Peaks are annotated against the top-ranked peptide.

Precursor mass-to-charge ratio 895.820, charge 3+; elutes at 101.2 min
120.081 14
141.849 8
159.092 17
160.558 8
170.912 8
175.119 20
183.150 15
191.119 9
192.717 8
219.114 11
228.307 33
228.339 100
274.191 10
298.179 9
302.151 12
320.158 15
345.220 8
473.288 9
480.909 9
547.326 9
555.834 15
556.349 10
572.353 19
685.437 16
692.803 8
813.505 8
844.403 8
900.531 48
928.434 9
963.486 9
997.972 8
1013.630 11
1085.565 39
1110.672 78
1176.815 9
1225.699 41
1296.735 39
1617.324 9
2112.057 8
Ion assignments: y1+ at 175.12, y2+ at 274.19, y3+ at 345.22, y4+ at 473.29, y5+ at 572.35, y6+ at 685.44, y7+ at 813.51, y8+ at 900.53, y9+ at 1013.63, y10+ at 1110.67, y10++ at 555.83, y11+ at 1225.70, y12+ at 1296.74, b2+ at 219.11, b3+ at 320.16, b9+ at 963.49, y10-NH3++ at 547.33, b3-H2O+ at 302.15, a2+ at 191.12, internal PLS at 298.18, imm F at 120.08
Best candidate: AFTITSNEVLEALADPLSQIVQAVR - near certain, 99%
Mods: none
Chemical formula: C119H197N31O39
Taxon: Kingella kingae
Residues whose order the peaks leave open: A1-F2, I4-V9, L10-L13

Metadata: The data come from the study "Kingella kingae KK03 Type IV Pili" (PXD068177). Organism(s): Kingella kingae PYKK081. Conditions of this sample: strain: KK03; genotype: wild type; material: purified type IV pili; medium: chocolate agar. The proteins underwent trypsin digestion. The data come from Orbitrap Exploris 480.